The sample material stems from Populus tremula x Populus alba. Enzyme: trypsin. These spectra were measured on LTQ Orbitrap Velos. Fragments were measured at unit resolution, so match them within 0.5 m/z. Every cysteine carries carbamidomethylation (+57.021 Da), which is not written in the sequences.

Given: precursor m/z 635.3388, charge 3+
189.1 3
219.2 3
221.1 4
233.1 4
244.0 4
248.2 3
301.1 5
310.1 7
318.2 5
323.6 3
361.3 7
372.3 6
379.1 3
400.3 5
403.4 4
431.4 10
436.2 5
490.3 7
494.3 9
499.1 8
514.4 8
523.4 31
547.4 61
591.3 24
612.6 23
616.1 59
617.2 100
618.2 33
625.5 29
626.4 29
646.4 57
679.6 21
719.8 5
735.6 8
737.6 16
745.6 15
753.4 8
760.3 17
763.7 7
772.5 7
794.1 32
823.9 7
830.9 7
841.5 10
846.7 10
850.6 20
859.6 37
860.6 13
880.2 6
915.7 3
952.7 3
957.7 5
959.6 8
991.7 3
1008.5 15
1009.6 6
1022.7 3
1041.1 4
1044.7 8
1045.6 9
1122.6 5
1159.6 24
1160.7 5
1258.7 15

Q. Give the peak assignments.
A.
ion	m/z
y2	248.2
y3	361.3
y4	490.3
y5	547.4
y6	646.4
y7	745.6
y10	1045.6
y14^2	737.6
y15^2	794.1
y16^2	850.6
b3	318.2
b4	431.4
b8	859.6
b10	1044.7
b11	1159.6
b12	1258.7
b13^2	679.6
b15^2	772.5
a4	403.4
b8-H2O or y16-H2O^2	841.5
b11 iso1	1160.7

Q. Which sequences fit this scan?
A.
* GFLIDDVVGQDVVGELTK	99%

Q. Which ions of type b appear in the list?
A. b3, b4, b8, b10, b11, b12, b13 and b15.

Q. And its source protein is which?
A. Uncharacterized protein (D5086_032096, A0ACC4AKI3), residues 201 to 218; number of other genes with the same peptide: 1.